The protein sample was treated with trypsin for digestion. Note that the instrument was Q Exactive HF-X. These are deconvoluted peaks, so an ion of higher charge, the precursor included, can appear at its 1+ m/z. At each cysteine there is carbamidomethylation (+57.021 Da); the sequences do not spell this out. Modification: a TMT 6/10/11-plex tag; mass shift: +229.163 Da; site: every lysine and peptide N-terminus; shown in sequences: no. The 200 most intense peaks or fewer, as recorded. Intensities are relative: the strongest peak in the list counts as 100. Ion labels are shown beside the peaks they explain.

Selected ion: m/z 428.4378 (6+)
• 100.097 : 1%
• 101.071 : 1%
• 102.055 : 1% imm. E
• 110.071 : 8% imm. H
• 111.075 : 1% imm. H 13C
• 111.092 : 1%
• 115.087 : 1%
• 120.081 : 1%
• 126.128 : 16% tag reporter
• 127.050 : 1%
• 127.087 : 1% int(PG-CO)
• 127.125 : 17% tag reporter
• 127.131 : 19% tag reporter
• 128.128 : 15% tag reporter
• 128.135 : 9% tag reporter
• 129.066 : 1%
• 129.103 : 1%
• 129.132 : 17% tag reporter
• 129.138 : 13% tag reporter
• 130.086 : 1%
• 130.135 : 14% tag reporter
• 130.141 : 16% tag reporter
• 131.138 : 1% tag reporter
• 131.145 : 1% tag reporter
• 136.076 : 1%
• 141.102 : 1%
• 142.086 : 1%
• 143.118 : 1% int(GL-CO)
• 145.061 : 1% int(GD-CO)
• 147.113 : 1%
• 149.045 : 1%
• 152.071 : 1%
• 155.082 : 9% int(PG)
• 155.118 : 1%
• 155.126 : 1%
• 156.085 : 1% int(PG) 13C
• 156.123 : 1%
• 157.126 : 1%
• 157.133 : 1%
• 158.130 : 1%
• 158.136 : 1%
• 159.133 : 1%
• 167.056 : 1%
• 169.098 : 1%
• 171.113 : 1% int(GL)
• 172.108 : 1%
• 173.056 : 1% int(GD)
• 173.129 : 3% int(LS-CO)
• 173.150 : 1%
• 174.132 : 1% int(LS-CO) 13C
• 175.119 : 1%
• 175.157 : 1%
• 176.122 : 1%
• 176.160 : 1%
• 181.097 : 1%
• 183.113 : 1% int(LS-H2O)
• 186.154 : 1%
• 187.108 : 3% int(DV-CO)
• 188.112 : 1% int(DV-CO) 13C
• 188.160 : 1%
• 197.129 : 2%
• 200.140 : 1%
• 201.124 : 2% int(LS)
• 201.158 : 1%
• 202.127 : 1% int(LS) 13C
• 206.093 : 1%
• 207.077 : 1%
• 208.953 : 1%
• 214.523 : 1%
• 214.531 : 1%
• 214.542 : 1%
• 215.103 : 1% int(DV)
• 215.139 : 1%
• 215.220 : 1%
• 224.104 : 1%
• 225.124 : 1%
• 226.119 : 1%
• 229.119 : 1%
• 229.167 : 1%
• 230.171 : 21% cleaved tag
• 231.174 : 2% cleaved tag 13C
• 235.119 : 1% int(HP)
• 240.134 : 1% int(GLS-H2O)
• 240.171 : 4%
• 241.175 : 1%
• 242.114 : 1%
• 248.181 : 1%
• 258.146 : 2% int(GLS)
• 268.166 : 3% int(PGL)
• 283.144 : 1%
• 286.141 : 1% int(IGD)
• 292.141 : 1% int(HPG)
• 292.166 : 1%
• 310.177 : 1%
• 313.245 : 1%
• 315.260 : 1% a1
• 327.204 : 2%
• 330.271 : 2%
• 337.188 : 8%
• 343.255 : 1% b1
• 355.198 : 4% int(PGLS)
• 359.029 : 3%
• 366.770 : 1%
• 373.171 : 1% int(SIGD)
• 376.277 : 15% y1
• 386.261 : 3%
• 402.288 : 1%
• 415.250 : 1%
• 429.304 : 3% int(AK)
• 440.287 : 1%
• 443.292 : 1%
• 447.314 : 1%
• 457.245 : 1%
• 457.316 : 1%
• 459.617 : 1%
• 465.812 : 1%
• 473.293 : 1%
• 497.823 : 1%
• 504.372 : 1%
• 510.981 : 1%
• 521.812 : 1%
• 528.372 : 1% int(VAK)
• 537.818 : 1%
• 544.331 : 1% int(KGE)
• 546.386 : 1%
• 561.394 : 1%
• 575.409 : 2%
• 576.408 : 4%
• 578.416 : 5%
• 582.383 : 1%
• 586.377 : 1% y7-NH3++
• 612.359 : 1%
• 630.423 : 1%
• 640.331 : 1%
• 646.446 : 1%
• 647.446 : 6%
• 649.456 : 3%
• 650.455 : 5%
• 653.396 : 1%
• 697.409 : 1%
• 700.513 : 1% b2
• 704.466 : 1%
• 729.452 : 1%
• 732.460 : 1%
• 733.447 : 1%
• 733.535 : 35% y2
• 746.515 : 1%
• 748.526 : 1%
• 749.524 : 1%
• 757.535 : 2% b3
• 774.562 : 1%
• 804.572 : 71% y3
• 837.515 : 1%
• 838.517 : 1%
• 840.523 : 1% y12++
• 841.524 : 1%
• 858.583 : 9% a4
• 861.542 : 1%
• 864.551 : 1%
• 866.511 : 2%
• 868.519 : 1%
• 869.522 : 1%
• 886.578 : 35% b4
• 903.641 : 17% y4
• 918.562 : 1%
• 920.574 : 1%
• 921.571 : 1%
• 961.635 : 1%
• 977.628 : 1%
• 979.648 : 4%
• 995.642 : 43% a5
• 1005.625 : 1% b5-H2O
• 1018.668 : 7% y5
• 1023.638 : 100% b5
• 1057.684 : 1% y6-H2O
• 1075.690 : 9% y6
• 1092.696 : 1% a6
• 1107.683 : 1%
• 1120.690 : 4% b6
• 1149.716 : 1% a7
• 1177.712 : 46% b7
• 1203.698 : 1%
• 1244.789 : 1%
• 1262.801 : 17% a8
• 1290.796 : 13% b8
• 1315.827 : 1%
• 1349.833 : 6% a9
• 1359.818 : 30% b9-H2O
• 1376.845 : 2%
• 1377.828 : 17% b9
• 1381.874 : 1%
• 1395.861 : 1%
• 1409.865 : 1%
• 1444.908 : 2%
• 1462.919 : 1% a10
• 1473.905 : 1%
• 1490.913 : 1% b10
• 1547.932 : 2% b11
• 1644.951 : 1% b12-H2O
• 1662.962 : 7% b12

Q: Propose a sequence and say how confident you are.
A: IKGEHPGLSIGDVAKK
Match probability: 99%

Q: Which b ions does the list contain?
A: b1, b2, b3, b4, b5, b6, b7, b8, b9, b10, b11 and b12.